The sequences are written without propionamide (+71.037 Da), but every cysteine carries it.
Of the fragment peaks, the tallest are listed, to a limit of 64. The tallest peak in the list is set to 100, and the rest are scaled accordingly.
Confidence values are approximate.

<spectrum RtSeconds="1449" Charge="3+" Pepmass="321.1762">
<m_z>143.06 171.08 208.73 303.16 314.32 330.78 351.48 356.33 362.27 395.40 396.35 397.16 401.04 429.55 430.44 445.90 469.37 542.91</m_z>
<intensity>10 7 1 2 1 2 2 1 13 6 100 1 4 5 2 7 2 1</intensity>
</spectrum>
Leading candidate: AVMDEIKR 99%
Mods: none
Monoisotopic mass: 960.5063 Da
Error: +0.5 ppm
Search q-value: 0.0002
Neutral mass: 960.507 Da
Ion assignments:
396.35  y(6) 2+
143.06  a(2)
171.08  b(2)
445.90  y(7) 2+
303.16  y(2)

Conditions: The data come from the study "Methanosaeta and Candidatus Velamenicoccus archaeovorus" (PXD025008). Sample details: run type: fraction series; organism: Methanosaeta and Candidatus Velamenicoccus archaeovorus (enrichment culture); material: cells; medium: methanogenic medium with limonene as carbon source; extract: 10 000 S pellet (10kS cells); fraction: gel slice 02. Enzyme used for proteolysis: trypsin. Tandem mass spectra were obtained on LTQ Orbitrap Velos by means of CID fragmentation. Expect fragment mass errors of up to 0.5 m/z.